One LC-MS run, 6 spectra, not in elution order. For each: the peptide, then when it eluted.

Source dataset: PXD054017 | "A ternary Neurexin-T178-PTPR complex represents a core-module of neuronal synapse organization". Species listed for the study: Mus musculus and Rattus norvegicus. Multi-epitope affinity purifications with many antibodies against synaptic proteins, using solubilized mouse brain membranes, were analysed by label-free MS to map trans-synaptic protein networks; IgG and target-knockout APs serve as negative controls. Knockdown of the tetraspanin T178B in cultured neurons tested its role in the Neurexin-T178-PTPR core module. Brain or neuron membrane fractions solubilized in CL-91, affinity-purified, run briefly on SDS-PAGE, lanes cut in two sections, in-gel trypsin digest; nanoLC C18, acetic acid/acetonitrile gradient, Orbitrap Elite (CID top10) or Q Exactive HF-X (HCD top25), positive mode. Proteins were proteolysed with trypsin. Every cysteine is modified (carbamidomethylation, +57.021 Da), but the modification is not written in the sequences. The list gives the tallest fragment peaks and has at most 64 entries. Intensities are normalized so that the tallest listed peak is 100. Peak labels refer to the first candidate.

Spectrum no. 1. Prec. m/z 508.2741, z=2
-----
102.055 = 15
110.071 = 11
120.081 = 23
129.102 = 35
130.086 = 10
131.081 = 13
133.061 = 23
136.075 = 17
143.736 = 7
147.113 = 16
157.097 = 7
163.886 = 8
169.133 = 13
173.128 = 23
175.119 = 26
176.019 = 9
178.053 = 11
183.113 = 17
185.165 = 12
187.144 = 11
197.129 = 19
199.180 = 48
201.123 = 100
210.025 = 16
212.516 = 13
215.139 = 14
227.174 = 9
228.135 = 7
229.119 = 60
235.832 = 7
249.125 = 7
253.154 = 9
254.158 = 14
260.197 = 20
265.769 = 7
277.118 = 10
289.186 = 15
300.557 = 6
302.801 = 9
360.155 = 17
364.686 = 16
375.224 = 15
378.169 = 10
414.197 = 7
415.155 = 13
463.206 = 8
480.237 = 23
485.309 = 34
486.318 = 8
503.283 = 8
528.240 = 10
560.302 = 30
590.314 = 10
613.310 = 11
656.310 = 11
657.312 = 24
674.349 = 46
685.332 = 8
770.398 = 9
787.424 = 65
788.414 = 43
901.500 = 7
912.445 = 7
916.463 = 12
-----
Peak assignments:
m/z 147.113: y1
m/z 260.197: y2
m/z 375.224: y3
m/z 503.283: y4
m/z 560.302: y5
m/z 674.349: y6
m/z 787.424: y7
m/z 229.119: b2
m/z 129.102: y1-H2O
m/z 130.086: y1-NH3
m/z 770.398: y7-NH3
m/z 201.123: a2
m/z 414.197: internal EING
m/z 415.155: internal NGQD
m/z 102.055: imm E
Proposed peptide: VEINGQDLK, 0.99
Eluted at 34.3 min

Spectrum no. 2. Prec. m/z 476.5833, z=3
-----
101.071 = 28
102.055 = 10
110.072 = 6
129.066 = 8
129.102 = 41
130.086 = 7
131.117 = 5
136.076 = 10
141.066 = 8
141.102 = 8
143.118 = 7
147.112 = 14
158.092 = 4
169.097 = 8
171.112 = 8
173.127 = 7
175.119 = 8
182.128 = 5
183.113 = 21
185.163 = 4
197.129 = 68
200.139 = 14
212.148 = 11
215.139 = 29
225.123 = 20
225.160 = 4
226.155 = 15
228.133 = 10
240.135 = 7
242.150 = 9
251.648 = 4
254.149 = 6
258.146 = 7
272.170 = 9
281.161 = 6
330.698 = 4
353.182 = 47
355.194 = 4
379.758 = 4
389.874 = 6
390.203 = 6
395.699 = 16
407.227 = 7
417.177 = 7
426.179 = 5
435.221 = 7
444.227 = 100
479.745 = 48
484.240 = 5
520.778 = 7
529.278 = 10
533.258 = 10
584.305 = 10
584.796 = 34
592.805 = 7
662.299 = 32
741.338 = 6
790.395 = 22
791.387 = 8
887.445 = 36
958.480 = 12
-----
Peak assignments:
m/z 147.112: y1
m/z 533.258: y4
m/z 662.299: y5
m/z 790.395: y6
m/z 395.699: y6++
m/z 887.445: y7
m/z 444.227: y7++
m/z 958.480: y8
m/z 479.745: y8++
m/z 529.278: y9++
m/z 129.102: y1-H2O
m/z 130.086: y1-NH3
m/z 258.146: y2-H2O
m/z 435.221: y7-H2O++
m/z 584.305: y10-H2O++
m/z 584.796: y10-NH3++
m/z 225.123: b2-H2O
m/z 353.182: b3-H2O
m/z 102.055: a1
m/z 215.139: a2
m/z 141.102: internal AP-CO
m/z 143.118: internal VA-CO
m/z 169.097: internal AP
m/z 171.112: internal VA
m/z 200.139: internal QV-CO
m/z 226.155: internal PK
m/z 228.133: internal QV
m/z 242.150: internal LQ
m/z 355.194: internal PKE
m/z 484.240: internal PKEE
m/z 741.338: internal PKEEQE
m/z 101.071: imm Q
Proposed peptide: ELQVAPKEEQEK, 0.99
Eluted at 24.5 min

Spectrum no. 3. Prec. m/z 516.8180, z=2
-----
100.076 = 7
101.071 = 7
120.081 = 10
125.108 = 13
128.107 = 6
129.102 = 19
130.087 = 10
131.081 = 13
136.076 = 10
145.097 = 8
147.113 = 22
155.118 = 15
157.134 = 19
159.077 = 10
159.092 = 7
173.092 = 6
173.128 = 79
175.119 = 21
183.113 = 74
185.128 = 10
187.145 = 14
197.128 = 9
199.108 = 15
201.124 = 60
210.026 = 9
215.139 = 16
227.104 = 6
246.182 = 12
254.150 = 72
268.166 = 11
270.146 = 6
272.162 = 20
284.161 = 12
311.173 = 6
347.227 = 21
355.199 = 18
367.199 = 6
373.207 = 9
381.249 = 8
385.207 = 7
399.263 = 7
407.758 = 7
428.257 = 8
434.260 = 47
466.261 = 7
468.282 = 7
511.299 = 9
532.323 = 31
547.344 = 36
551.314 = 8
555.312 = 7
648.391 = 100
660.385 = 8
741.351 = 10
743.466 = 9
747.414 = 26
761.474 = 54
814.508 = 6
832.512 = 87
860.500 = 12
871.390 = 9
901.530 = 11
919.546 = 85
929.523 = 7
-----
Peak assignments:
m/z 147.113: y1
m/z 246.182: y2
m/z 347.227: y3
m/z 434.260: y4
m/z 547.344: y5
m/z 648.391: y6
m/z 761.474: y7
m/z 832.512: y8
m/z 919.546: y9
m/z 201.124: b2
m/z 272.162: b3
m/z 129.102: y1-H2O
m/z 130.087: y1-NH3
m/z 743.466: y7-H2O
m/z 814.508: y8-H2O
m/z 407.758: y8-H2O++
m/z 901.530: y9-H2O
m/z 183.113: b2-H2O
m/z 254.150: b3-H2O
m/z 468.282: b5-H2O
m/z 173.128: a2
m/z 131.081: internal SA-CO
m/z 157.134: internal AL-CO
m/z 159.077: internal SA
m/z 185.128: internal AL
m/z 187.145: internal LT-CO
m/z 197.128: internal LT-H2O
m/z 215.139: internal LT
m/z 373.207: internal SALT
m/z 399.263: internal ALTL
Proposed peptide: LSALTLSTVK, 0.99
Eluted at 47.2 min

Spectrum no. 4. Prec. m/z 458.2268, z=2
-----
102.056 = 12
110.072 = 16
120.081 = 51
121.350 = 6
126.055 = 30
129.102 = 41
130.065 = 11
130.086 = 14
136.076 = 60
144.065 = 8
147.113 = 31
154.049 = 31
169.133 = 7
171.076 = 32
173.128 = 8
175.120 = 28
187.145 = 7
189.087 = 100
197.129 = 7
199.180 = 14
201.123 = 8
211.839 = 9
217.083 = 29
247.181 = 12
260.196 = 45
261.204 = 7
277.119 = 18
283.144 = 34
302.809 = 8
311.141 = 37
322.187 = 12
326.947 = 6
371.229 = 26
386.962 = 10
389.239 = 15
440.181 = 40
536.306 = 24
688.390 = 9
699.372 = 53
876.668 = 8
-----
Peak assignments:
m/z 147.113: y1
m/z 260.196: y2
m/z 389.239: y3
m/z 536.306: y4
m/z 699.372: y5
m/z 217.083: b2
m/z 129.102: y1-H2O
m/z 130.086: y1-NH3
m/z 371.229: y3-H2O
m/z 189.087: a2
m/z 277.119: internal FE
m/z 283.144: internal YF-CO
m/z 311.141: internal YF
m/z 440.181: internal EYF
m/z 102.056: imm E
m/z 120.081: imm F
m/z 136.076: imm Y
Proposed peptide: SEYFELK, 0.98
Eluted at 45.4 min

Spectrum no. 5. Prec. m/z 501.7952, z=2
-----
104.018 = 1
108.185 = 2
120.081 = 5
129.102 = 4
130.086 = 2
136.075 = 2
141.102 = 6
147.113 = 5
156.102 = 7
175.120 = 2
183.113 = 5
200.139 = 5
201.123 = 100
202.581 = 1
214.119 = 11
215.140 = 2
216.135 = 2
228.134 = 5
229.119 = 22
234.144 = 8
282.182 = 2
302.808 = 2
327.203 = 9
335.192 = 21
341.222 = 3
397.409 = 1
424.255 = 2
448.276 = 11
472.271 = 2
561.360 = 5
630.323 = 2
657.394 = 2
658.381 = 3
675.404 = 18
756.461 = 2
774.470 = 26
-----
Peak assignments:
m/z 147.113: y1
m/z 234.144: y2
m/z 335.192: y3
m/z 448.276: y4
m/z 561.360: y5
m/z 675.404: y6
m/z 774.470: y7
m/z 229.119: b2
m/z 129.102: y1-H2O
m/z 130.086: y1-NH3
m/z 216.135: y2-H2O
m/z 657.394: y6-H2O
m/z 658.381: y6-NH3
m/z 756.461: y7-H2O
m/z 201.123: a2
m/z 200.139: internal NL-CO
m/z 214.119: internal VN
m/z 215.140: internal LT
m/z 228.134: internal NL
m/z 327.203: internal IVN
Proposed peptide: DIVNLLTSK, 0.99
Eluted at 60.6 min

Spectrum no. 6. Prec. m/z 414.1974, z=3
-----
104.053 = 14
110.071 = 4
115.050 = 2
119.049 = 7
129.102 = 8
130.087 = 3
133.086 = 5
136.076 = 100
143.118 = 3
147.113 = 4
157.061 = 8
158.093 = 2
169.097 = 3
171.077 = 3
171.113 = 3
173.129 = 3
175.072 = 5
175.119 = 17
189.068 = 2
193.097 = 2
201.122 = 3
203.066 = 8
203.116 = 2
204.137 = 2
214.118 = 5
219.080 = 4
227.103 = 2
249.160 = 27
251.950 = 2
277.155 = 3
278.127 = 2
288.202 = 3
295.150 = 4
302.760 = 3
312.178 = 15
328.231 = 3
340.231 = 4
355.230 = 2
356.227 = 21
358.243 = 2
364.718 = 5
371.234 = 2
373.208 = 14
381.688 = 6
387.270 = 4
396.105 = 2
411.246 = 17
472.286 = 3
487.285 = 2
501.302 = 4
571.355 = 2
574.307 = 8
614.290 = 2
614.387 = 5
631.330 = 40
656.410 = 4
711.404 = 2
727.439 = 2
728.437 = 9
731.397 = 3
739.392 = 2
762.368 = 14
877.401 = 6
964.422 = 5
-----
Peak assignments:
m/z 175.119: y1
m/z 312.178: y2
m/z 411.246: y3
m/z 574.307: y4
m/z 631.330: y5
m/z 762.368: y6
m/z 381.688: y6++
m/z 877.401: y7
m/z 964.422: y8
m/z 277.155: b2
m/z 158.093: y1-NH3
m/z 295.150: y2-NH3
m/z 249.160: a2
m/z 173.129: internal LS-CO
m/z 175.072: internal SD-CO
m/z 189.068: internal MG
m/z 201.122: internal LS
m/z 203.066: internal SD
m/z 104.053: imm M
m/z 110.071: imm H
m/z 136.076: imm Y
Proposed peptide: YLSDMGYVHR, 0.99
Eluted at 38.5 min